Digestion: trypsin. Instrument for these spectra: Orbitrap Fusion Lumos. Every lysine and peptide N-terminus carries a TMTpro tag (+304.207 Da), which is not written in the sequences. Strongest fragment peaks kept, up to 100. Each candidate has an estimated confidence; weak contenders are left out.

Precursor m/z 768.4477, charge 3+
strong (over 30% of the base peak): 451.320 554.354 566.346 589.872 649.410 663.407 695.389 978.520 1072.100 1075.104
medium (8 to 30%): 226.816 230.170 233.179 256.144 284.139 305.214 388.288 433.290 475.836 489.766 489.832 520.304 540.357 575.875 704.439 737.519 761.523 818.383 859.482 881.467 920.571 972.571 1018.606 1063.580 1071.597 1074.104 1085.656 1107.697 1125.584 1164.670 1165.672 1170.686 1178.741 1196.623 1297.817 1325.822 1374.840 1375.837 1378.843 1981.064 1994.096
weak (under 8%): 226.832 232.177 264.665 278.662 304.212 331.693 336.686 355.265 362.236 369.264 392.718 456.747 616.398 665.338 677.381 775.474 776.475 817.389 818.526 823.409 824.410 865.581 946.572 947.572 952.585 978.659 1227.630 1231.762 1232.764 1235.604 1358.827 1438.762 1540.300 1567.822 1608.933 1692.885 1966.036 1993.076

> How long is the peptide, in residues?
It has 11 residues.

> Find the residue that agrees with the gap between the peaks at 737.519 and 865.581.
Spacing 128.062 -> glutamine (Q), residue mass 128.059.

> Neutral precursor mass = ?
2302.321 Da, the result of (m/z minus 1.00728) times 3.

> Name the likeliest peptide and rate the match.
KQIEAFPWEDK (99%)

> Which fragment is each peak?
451.320: y(1), 566.346: y(2), 695.389: y(3), 881.467: y(4), 978.520: y(5), 489.766: y(5)²⁺, 1125.584: y(6), 1196.623: y(7), 1438.762: y(9), 737.519: b(1), 369.264: b(1)²⁺, 865.581: b(2), 433.290: b(2)²⁺, 978.659: b(3), 489.832: b(3)²⁺, 1107.697: b(4), 554.354: b(4)²⁺, 1178.741: b(5), 589.872: b(5)²⁺, 1325.822: b(6), 663.407: b(6)²⁺, 1608.933: b(8), 677.381: y(3)-H2O, 1297.817: a(6), 256.144: int. PW-CO, 284.139: int. PW, 305.214: tag ion

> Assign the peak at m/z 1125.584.
m/z 1125.584, ion y(6), the last 6 residues (FPWEDK), charge 1+.

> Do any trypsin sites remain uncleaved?
Yes; the enzyme missed 1, after K1.